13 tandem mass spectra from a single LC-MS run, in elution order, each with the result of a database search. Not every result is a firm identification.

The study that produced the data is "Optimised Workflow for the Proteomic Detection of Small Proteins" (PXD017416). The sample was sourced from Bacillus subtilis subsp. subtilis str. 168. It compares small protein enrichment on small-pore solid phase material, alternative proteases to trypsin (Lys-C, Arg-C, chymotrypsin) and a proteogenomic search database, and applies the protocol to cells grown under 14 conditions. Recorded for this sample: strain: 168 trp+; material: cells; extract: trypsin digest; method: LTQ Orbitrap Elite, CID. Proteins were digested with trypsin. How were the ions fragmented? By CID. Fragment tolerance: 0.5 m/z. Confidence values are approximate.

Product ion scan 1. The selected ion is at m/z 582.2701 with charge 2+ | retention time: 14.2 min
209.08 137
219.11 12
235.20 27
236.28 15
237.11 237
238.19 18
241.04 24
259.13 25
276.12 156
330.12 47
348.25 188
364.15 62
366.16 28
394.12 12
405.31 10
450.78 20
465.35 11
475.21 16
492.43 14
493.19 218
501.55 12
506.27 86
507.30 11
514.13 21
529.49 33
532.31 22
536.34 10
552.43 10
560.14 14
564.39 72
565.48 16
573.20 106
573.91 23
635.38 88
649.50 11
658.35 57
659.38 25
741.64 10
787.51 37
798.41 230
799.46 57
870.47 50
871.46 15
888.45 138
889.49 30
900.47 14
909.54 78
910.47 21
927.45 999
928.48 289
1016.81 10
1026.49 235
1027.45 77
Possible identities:
* HVEYETETR (99%)
Peak labels:
209.08: a2
237.11: b2
259.13: y2-17
276.12: y2
348.25: b3-18
366.16: b3
506.27: y4
507.30: y4 M+1
573.20: p-18^2+
635.38: y5
658.35: b5
659.38: b5 M+1
798.41: y6
799.46: y6 M+1
870.47: b7-18
871.46: b7-18 M+1
888.45: b7
889.49: b7 M+1
909.54: y7-18
927.45: y7
928.48: y7 M+1
1026.49: y8
1027.45: y8 M+1

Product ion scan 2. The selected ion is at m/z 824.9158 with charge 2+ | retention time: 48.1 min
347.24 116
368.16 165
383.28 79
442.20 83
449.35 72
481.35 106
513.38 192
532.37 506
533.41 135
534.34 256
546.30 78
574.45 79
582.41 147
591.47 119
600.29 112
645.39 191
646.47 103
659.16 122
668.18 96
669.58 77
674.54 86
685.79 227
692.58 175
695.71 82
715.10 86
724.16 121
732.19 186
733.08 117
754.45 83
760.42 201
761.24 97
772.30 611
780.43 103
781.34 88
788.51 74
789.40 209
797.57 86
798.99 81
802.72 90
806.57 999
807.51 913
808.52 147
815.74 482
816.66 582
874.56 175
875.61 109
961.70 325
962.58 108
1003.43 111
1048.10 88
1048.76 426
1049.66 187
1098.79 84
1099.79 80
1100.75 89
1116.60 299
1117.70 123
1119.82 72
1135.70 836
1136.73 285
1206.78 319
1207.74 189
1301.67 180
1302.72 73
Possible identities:
* LAEQASSSNDIGQSLK with an M+1 precursor (99%)
Peak labels:
347.24: y3
442.20: b4
481.35: y9^2+
513.38: b5
532.37: y5
533.41: y5 M+1
582.41: b6-18
600.29: b6
645.39: y6
646.47: y6 M+1
668.18: y13^2+
669.58: b7-18
760.42: y7
761.24: y7 M+1
815.74: p-18^2+
874.56: y8
875.61: y8 M+1
961.70: y9
962.58: y9 M+1
1003.43: b10
1048.76: y10
1049.66: y10 M+1
1116.60: b11
1117.70: b11 M+1
1135.70: y11
1136.73: y11 M+1
1206.78: y12
1207.74: y12 M+1
1301.67: b13
1302.72: b13 M+1

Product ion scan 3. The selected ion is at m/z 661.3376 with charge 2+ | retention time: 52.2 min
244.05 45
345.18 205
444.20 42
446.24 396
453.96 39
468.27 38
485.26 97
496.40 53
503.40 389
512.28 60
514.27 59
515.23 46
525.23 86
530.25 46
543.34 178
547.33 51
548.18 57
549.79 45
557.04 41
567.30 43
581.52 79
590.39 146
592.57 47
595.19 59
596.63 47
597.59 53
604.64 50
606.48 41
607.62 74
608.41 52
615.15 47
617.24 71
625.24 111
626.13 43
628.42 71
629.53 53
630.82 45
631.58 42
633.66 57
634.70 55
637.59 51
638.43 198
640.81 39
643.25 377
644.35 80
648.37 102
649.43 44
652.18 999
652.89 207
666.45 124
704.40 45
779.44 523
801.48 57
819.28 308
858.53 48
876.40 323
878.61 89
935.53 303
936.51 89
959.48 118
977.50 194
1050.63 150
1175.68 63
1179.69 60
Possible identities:
* AAEN(deam)GVLYGTPTK (98%)
Peak labels:
244.05: a3
345.18: y3
444.20: b5
446.24: y4
468.27: y9^2+
485.26: y5-18
503.40: y5
525.23: b6-18
543.34: b6
590.39: y11^2+
638.43: b7-18
648.37: y6-18
652.18: p-18^2+
666.45: y6
779.44: y7
801.48: b8-18
819.28: b8
858.53: b9-18
876.40: b9
878.61: y8
935.53: y9
936.51: y9 M+1
959.48: b10-18
977.50: b10
1050.63: y10
1175.68: b12
1179.69: y11

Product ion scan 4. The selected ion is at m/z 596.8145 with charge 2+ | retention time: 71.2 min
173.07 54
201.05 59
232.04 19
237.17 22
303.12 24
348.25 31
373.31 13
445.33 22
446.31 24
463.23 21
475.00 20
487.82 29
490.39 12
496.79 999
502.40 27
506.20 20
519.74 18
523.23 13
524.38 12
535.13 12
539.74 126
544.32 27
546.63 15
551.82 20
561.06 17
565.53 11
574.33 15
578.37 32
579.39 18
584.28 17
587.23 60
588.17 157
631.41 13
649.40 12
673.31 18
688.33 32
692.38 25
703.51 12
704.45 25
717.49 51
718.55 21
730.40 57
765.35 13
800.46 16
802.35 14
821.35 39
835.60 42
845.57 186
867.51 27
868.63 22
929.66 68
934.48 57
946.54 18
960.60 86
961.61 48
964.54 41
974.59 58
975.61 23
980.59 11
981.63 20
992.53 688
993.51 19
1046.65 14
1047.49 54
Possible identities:
* TVFN(deam)GEVNIAK (99%)
Peak labels:
173.07: a2
348.25: b3
445.33: y4
446.31: b4-17
463.23: b4
496.79: y9^2+
544.32: y5
845.57: y8
974.59: y9-18
992.53: y9
993.51: y9 M+1

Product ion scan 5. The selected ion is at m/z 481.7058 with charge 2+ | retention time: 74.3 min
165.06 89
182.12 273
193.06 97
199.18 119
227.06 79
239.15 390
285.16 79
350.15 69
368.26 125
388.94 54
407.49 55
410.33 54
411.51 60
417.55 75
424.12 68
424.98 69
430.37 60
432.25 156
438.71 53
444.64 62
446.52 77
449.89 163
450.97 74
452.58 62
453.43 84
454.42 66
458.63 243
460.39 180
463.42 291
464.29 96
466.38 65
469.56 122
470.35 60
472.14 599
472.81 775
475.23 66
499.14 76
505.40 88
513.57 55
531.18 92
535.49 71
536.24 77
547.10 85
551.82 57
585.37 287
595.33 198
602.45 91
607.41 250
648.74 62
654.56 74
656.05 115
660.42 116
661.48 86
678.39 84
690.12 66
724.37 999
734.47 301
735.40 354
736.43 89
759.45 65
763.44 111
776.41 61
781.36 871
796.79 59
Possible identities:
* FHFYEGY (98%)
Peak labels:
165.06: y1-17
182.12: y1
239.15: y2
285.16: b2
350.15: y3-18
368.26: y3
432.25: b3
472.81: p-18^2+
531.18: y4
595.33: b4
678.39: y5
724.37: b5
763.44: b6-18
781.36: b6

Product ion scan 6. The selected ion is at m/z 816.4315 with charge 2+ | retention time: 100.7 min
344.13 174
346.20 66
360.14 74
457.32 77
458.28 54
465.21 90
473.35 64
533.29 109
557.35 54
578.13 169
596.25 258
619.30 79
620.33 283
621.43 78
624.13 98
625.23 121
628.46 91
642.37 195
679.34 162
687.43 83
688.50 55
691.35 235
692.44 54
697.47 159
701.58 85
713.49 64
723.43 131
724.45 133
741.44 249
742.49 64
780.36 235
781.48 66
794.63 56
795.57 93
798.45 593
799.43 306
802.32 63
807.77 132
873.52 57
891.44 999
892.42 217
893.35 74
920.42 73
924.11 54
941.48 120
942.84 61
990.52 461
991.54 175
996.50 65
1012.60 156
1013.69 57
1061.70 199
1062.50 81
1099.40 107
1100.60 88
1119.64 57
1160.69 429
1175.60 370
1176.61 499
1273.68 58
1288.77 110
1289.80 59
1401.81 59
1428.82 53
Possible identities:
* TELINAVAEASE(cam)LSK (60%)
* TELINAVAEASELSK(cam) (15%)
* anything else (25%)
The doubt is over which residue is modified.
Peak labels (best match):
344.13: b3
457.32: b4
533.29: y4
620.33: y5
621.43: y5 M+1
625.23: b6-17
642.37: b6
691.35: y6
692.44: y6 M+1
701.58: y13^2+
713.49: a7
723.43: b7-18
724.45: b7-17
741.44: b7
742.49: b7 M+1
802.32: y7-18
807.77: p-18^2+
873.52: y8-18
891.44: y8
892.42: y8 M+1
941.48: b9
990.52: y9
991.54: y9 M+1
1012.60: b10
1013.69: b10 M+1
1061.70: y10
1062.50: y10 M+1
1175.60: y11
1288.77: y12
1289.80: y12 M+1
1401.81: y13

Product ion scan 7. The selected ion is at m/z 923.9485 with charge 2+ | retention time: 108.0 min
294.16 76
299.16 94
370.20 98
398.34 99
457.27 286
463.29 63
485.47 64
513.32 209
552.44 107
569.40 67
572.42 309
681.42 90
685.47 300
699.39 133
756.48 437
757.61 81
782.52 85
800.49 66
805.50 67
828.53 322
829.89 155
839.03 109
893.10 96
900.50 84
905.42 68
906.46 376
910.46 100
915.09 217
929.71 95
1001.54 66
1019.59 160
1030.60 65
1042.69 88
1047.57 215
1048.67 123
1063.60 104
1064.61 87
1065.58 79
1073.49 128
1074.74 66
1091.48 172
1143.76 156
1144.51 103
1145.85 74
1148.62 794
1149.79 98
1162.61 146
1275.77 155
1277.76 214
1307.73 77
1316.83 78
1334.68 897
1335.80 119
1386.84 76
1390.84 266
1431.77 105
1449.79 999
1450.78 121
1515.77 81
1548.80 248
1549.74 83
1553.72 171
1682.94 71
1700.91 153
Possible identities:
* LGQVN(deam)GETQYALDYFK (99%)
Peak labels:
294.16: y2
299.16: b3
398.34: b4
457.27: y3
485.47: a5
513.32: b5
552.44: b6-18
572.42: y4
681.42: b7-18
685.47: y5
699.39: b7
756.48: y6
757.61: y6 M+1
782.52: b8-18
800.49: b8
839.03: y14^2+
900.50: a9
910.46: b9-18
915.09: p-18^2+
1030.60: y8-17
1047.57: y8
1048.67: y8 M+1
1063.60: a10
1073.49: b10-18
1091.48: b10
1148.62: y9
1149.79: y9 M+1
1162.61: b11
1275.77: b12
1277.76: y10
1316.83: y11-18
1334.68: y11
1335.80: y11 M+1
1390.84: b13
1431.77: y12-18
1449.79: y12
1450.78: y12 M+1
1548.80: y13
1549.74: y13 M+1
1553.72: b14
1682.94: b15-18
1700.91: b15

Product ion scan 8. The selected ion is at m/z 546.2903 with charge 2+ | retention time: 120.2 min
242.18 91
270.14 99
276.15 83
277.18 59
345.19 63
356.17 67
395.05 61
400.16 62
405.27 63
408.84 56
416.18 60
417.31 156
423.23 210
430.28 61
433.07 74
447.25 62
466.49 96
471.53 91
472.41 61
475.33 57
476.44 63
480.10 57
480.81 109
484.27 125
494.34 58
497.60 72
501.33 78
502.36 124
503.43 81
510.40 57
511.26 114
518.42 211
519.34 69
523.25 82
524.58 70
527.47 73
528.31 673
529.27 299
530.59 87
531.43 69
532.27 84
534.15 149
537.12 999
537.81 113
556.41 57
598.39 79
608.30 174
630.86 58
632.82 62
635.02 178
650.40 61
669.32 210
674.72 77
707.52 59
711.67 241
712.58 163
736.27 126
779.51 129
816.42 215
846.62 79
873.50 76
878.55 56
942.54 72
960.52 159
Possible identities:
* ELIQNAFGSL (99%)
Peak labels:
276.15: y3
356.17: b3
405.27: y4-18
423.23: y4
484.27: b4
494.34: y5
537.12: p-18^2+
598.39: b5
608.30: y6
669.32: b6
736.27: y7
816.42: b7
873.50: b8
942.54: b9-18
960.52: b9

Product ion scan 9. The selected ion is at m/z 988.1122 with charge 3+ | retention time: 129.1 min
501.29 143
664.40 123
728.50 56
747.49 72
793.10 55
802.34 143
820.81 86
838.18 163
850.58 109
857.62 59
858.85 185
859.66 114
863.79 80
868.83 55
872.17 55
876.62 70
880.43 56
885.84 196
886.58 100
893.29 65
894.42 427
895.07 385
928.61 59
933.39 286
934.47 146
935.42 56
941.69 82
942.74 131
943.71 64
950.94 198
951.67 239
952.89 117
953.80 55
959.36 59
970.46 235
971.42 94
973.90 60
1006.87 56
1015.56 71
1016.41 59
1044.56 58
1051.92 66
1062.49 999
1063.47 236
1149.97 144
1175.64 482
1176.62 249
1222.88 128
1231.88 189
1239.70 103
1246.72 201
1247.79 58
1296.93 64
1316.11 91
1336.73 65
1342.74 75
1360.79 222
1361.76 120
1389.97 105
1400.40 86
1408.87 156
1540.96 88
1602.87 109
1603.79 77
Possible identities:
* IAGENPDYHTEDLFNAIEN(-nh3)GDYPAWK (70%)
* anything else (30%)
Peak labels:
501.29: y4
664.40: y5
728.50: b13^2+
793.10: b14-18^2+
868.83: y15^2+
894.42: b16^2+
933.39: y8
934.47: y8 M+1
1015.56: b18^2+
1044.56: y9-18
1051.92: y18^2+
1062.49: y9
1063.47: y9 M+1
1149.97: b21^2+
1175.64: y10
1176.62: y10 M+1
1231.88: b22^2+
1239.70: y21^2+
1246.72: y11
1247.79: y11 M+1
1296.93: y22^2+
1360.79: y12
1361.76: y12 M+1
1389.97: y24^2+
1408.87: b25^2+
1602.87: b14
1603.79: b14 M+1

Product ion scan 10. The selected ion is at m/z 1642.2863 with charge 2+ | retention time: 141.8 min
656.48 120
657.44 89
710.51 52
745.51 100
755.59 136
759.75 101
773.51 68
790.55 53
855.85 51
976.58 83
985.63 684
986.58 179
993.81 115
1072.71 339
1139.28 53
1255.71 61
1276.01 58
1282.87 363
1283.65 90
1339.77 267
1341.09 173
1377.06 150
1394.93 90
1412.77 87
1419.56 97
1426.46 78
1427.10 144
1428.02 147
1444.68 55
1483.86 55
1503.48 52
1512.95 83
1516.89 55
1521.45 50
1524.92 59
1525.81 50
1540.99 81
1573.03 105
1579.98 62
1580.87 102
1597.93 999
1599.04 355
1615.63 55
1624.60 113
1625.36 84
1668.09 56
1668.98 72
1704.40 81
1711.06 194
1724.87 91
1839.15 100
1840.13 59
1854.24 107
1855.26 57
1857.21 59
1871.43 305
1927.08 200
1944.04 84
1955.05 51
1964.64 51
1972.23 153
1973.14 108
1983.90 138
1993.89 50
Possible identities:
* ELGFNLVGYGC(cam)TTC(cam)IGNSGPLSPEIEEAVAK with an M+1 precursor (90%)
Peak labels:
656.48: b6-18
745.51: a7
755.59: b7-18
759.75: y7
773.51: b7
790.55: y16-18^2+
976.58: b9-17
985.63: y9
986.58: y9 M+1
993.81: b9
1072.71: y10
1255.71: y24^2+
1282.87: y12
1339.77: y13
1394.93: b13-18
1412.77: b13
1427.10: y14
1428.02: y14 M+1
1540.99: y15
1573.03: b14
1579.98: y16-18
1580.87: y16-17
1597.93: y16
1599.04: y16 M+1
1668.09: b15-18
1668.98: b15-17
1711.06: y17
1724.87: b16-18
1839.15: b17-18
1840.13: b17-18 M+1
1857.21: b17
1927.08: b18-17
1944.04: b18
1955.05: y19-17
1972.23: y19
1973.14: y19 M+1
1983.90: b19-17

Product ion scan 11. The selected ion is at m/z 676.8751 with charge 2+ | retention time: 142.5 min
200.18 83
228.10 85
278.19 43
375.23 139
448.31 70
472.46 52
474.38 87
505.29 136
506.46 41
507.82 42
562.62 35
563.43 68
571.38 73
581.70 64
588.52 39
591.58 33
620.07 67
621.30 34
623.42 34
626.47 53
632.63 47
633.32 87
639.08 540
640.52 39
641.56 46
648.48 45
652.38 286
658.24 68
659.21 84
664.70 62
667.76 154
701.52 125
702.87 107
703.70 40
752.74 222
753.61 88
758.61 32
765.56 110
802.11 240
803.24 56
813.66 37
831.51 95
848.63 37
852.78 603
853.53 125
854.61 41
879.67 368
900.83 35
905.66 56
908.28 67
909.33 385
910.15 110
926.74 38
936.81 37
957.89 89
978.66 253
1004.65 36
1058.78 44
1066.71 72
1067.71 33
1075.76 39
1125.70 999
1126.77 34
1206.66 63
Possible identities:
* (cam)-GIFVNIFGGIMK (55%)
* anything else (45%)
Peak labels:
200.18: a2
228.10: b2
278.19: y2
375.23: b3
448.31: y4
474.38: b4
505.29: y5
506.46: y5 M+1
563.43: y10^2+
571.38: b5-17
588.52: b5
620.07: y11^2+
652.38: y6
667.76: p-18^2+
701.52: b6
765.56: y7
831.51: b7-17
848.63: b7
879.67: y8
905.66: b8
978.66: y9
1058.78: b10-17
1075.76: b10
1125.70: y10
1126.77: y10 M+1
1206.66: b11

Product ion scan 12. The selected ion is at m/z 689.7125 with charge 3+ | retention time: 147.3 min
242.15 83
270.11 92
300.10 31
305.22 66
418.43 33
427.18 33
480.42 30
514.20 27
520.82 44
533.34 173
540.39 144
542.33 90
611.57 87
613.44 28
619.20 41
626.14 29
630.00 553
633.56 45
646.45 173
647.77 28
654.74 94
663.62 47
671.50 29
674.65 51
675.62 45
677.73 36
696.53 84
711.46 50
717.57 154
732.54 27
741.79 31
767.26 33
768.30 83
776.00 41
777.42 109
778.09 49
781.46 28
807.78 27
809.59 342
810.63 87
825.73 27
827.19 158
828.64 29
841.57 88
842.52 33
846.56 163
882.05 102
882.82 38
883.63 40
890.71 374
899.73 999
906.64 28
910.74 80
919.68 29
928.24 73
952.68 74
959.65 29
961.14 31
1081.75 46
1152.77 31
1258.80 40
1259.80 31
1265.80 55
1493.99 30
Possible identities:
* (cam)-IVPISEIPSDLEAIDIGTK (65%)
* anything else (35%)
Peak labels:
242.15: a2
305.22: y3
418.43: y4
533.34: y5
611.57: b11^2+
630.00: y12^2+
646.45: y6
696.53: b6
711.46: b13^2+
717.57: y7
768.30: b14^2+
809.59: b7
810.63: b7 M+1
825.73: b15^2+
846.56: y8
882.05: b16^2+
890.71: y17-18^2+
899.73: y17^2+
906.64: b8
910.74: b17^2+
959.65: y9
961.14: b18^2+
1258.80: y12
1259.80: y12 M+1

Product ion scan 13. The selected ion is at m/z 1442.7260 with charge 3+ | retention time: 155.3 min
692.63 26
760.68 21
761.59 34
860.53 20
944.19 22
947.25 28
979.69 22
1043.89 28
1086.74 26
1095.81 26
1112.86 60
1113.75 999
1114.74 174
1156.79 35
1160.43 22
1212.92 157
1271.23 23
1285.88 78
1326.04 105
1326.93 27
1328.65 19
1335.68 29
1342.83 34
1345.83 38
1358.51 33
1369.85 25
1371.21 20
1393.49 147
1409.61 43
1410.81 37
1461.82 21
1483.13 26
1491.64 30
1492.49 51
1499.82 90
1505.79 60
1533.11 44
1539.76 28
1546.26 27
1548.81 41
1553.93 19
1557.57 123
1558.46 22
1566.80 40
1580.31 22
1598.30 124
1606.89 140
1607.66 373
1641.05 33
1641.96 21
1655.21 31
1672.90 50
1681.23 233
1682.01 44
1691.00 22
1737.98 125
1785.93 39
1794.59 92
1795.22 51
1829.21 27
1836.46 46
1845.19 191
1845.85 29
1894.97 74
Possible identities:
* DSFGMVTNLFTDVITNEELLEKDC(cam)DILVPAAISNQITAK with an M+1 precursor (75%)
* DSFGMVTNLFTDVITN(deam)EELLEKDC(cam)DILVPAAISNQITAK (20%)
A deamidated peptide is hard to tell from a heavier isotope of the unmodified one.
Peak labels (best match):
761.59: y7
1043.89: y19^2+
1112.86: b10
1113.75: y11
1114.74: y11 M+1
1156.79: y21^2+
1212.92: y12
1285.88: y23^2+
1326.04: y13
1326.93: y13 M+1
1328.65: b12
1342.83: y24^2+
1393.49: y25^2+
1606.89: b28^2+
1607.66: y29^2+
1681.23: y30^2+
1691.00: b30^2+
1794.59: y32^2+
1829.21: y17
1845.19: y33^2+
1894.97: y34^2+